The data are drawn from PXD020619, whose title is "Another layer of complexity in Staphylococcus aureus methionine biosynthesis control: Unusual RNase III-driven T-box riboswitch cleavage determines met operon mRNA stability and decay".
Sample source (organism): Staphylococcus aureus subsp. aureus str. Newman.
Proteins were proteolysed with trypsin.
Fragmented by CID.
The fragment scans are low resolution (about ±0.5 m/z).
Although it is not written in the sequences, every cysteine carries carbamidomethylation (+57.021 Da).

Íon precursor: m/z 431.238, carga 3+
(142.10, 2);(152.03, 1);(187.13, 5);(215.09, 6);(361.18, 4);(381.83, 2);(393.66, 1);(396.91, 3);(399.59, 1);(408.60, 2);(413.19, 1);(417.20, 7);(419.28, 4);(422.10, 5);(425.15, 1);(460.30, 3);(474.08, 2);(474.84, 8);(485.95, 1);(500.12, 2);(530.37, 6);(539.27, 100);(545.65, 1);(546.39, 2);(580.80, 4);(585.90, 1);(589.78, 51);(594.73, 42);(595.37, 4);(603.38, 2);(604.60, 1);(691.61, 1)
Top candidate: LTEDIQGK(+8.01)VDR(+10.01) [almost certain]
Monoisotopic mass: 1290.6898 Da; Matched intensity: 67%; Bond coverage: 4 of 10; Species: Staphylococcus aureus
Identified fragments:
- 187.13: a2
- 215.09: b2
- 417.20: y7++
- 474.84: y8++
- 530.37: y9-H2O++
- 539.27: y9++
- 580.80: y10-H2O++
- 589.78: y10++